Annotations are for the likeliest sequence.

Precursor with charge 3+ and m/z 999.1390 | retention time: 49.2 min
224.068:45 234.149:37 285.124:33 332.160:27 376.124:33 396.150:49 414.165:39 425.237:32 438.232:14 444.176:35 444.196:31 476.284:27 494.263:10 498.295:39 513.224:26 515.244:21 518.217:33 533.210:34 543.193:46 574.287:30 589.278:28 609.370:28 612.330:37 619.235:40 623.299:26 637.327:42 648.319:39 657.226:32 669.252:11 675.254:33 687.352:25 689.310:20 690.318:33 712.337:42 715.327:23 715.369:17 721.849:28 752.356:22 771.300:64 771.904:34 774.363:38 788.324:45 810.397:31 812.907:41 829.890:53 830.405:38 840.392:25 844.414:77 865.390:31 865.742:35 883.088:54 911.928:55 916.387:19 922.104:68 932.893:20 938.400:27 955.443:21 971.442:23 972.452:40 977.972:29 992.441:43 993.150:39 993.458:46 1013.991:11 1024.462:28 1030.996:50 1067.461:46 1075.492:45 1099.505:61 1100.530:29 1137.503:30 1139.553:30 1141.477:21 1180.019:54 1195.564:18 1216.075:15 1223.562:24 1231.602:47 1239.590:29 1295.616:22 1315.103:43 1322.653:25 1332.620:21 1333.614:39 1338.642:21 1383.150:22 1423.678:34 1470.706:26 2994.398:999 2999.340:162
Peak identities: 234.149 (y2 +SK), 438.232 (y4 +FG), 637.327 (y7 +AGA), 752.356 (y8 +D), 1067.461 (y11 +EAD), 1195.564 (y12 +K), 1423.678 (y14 +EV), 712.337 (y14 2+), 1075.492 (y20 2+), 1139.553 (y21 2+ +K), 1239.590 (y23 2+ +AE), 1332.620 (y25 2+ +AD), 332.160 (b3 +TMV), 1338.642 (b12), 1180.019 (b21 2+), 589.278 (y12-H2O 2+), 515.244 (b10-NH3 2+), 993.150 (prec-H2O 3+), 993.458 (prec-NH3 3+)
Best match: TMVADAEKSLEYFSEVKEADDAGAFGSK [high]
Modifications: none; Molecular formula: C130H199N31O48S; Monoisotopic mass: 2994.3804 Da; Share of listed intensity explained: 15%; Bonds covered: 12 of 27; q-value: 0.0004; Species: Chlamydomonas reinhardtii

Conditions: Biological source: Chlamydomonas reinhardtii. Sample conditions: material: purified mitochondria; extract: immunoprecipitation eluate. Peptides were generated by digestion with trypsin. Tandem mass spectra were obtained on Q Exactive.